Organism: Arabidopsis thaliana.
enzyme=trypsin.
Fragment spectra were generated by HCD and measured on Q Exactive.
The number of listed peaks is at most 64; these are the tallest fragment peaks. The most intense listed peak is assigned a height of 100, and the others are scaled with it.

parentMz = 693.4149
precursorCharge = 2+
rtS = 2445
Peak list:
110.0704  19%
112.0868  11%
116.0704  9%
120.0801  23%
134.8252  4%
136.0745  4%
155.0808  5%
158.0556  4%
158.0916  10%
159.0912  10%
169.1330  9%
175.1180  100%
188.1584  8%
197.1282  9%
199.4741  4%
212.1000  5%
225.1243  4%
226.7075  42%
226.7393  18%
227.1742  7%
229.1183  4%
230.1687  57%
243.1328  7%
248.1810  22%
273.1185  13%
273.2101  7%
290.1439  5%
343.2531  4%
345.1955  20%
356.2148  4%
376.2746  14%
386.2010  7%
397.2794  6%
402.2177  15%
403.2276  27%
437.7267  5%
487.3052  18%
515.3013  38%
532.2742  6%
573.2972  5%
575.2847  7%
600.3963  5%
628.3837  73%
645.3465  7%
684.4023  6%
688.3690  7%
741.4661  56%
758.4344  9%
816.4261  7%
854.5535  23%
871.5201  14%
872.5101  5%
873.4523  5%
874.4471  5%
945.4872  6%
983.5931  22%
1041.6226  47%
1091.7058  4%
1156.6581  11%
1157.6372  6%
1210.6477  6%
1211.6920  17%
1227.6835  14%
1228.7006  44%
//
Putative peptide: [TMT6plex]-DGILLLELDR (low) or [TMT6plex]-DGLLLLELDR (low)
I/L variants: identical fragment masses.
Neutral mass: 1384.815 Da
Fragment assignments (best match):
112.0868	immonium R-NH3
158.0916	y1-NH3
175.1180	y1
225.1243	LE-H2O internal
227.1742	IL internal
229.1183	LD internal
230.1687	whole tag
243.1328	LE internal
273.1185	y2-NH3
290.1439	y2
345.1955	b1
356.2148	LLE internal
386.2010	y3-NH3
397.2794	GILL internal
402.2177	b2
403.2276	y3
487.3052	a3
515.3013	b3
532.2742	y4
600.3963	a4
628.3837	b4
645.3465	y5
684.4023	prec-H2O(2+)
741.4661	b5
758.4344	y6
854.5535	b6
871.5201	y7
872.5101	y7 isotope
983.5931	b7
1041.6226	y9
1211.6920	b9